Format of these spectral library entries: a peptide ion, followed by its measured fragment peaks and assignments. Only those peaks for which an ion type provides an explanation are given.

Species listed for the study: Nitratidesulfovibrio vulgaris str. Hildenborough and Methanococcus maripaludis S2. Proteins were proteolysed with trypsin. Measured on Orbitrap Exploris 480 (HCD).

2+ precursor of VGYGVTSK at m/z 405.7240
129.103 [31] [a2]
130.087 [6] [y1-17]
136.076 [73] [Imm-Y]
147.113 [13] [y1]
157.098 [17] [b2]
234.146 [11] [y2]
335.194 [26] [y3]
434.266 [5] [y4]
491.284 [34] [y5]
654.348 [33] [y6]
711.370 [100] [y7]
Reliability: very strong

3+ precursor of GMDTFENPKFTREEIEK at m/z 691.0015
120.081 [15] [Imm-F]
129.102 [32] [y1-18]
130.087 [9] [y1-17]
147.113 [18] [y1]
161.075 [54] [a2]
189.070 [22] [b2]
217.082 [7] [int. DT]
304.096 [12] [b3]
405.145 [8] [b4]
590.319 [9] [y9^2]
628.314 [8] [y15^3]
638.852 [32] [y10^2]
687.351 [9] [y11-17^2]
695.870 [25] [y11^2]
751.387 [9] [y12-18^2]
760.393 [30] [y12^2]
833.928 [49] [y13^2]
884.453 [50] [y14^2]
932.961 [23] [y15-18^2]
941.966 [100] [y15^2]
1051.534 [11] [y8]
1276.691 [15] [y10]
Reliability: very strong

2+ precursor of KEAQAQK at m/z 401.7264
101.071 [9] [Imm-Q]
101.108 [7] [a1]
129.103 [100] [y1-18]
130.087 [16] [y1-17]
147.113 [30] [y1]
240.135 [22] [b2-18]
241.119 [7] [b2-17]
258.146 [14] [b2]
275.173 [7] [y2]
346.209 [20] [y3]
393.212 [70] [precursor-17^2]
399.198 [7] [int. AQAQ]
440.215 [14] [b4-17]
457.242 [9] [b4]
474.269 [7] [y4]
511.254 [9] [b5-17]
528.281 [19] [b5]
545.307 [55] [y5]
639.307 [9] [b6-17]
656.336 [17] [b6]
657.326 [18] [y6-17]
674.351 [84] [y6]
Reliability: very strong